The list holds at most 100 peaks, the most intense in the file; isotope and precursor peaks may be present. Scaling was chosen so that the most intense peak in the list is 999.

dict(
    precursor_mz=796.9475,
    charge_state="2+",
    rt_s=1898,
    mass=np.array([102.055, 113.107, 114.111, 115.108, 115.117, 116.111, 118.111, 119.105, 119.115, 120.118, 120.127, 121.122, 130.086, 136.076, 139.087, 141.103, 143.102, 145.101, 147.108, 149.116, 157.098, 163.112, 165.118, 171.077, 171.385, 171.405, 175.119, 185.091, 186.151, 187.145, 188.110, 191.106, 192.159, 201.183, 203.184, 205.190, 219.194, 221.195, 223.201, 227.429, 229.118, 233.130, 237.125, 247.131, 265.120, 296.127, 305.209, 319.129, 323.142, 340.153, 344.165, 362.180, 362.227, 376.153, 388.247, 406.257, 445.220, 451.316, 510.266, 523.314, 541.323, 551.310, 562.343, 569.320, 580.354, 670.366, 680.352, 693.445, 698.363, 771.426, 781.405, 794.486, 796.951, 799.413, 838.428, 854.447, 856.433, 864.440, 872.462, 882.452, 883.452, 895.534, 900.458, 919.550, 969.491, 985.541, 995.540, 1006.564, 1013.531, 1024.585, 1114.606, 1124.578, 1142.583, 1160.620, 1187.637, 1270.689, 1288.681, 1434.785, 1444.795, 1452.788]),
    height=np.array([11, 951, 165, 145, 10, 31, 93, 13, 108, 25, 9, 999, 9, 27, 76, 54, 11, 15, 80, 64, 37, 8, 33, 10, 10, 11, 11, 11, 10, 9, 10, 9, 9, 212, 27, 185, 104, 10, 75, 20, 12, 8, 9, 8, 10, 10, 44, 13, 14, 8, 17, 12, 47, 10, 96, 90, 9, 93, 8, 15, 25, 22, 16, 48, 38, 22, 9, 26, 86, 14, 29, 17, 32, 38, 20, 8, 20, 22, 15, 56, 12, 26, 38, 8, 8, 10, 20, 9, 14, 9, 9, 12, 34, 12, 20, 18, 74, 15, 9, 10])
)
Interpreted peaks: E immonium = 102.055, tag reporter = 113.107, tag reporter = 114.111, tag reporter = 115.108, tag reporter = 115.117, tag reporter = 116.111, tag reporter = 118.111, tag reporter = 119.105, tag reporter = 119.115, tag reporter = 120.118, tag reporter = 121.122, Y immonium = 136.076, tag ion = 305.209, b1 = 406.257, y1 = 451.316, a2 = 541.323, b2-H2O = 551.310, y2-H2O = 562.343, b2 = 569.320, y2 = 580.354, a3 = 670.366, b3-H2O = 680.352, y3 = 693.445, b3 = 698.363, b4-H2O = 781.405, y4 = 794.486, precursor^2 = 796.951, b4 = 799.413, a5 = 872.462, b5-H2O = 882.452, b5-H2O 13C = 883.452, y5 = 895.534, b5 = 900.458, a6 = 985.541, b6-H2O = 995.540, y6-H2O = 1006.564, b6 = 1013.531, y6 = 1024.585, b7-H2O = 1124.578, b7 = 1142.583, y7 = 1187.637
Likeliest peptide: [+304.2054]-TYETTLEK[+304.2054]
P(correct): 0.99
Mods: an iTRAQ 8-plex tag on the N-terminus and an iTRAQ 8-plex tag on K8; Share of listed intensity explained: 67%; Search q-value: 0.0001; Neutral mass: 1591.880 Da; Residues whose order the peaks leave open: none

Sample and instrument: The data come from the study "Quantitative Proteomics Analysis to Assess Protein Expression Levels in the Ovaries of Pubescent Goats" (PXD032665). In terms of species, the sample is from Capra hircus. The protein sample was treated with trypsin for digestion. Mass spectrometer used: Q Exactive HF.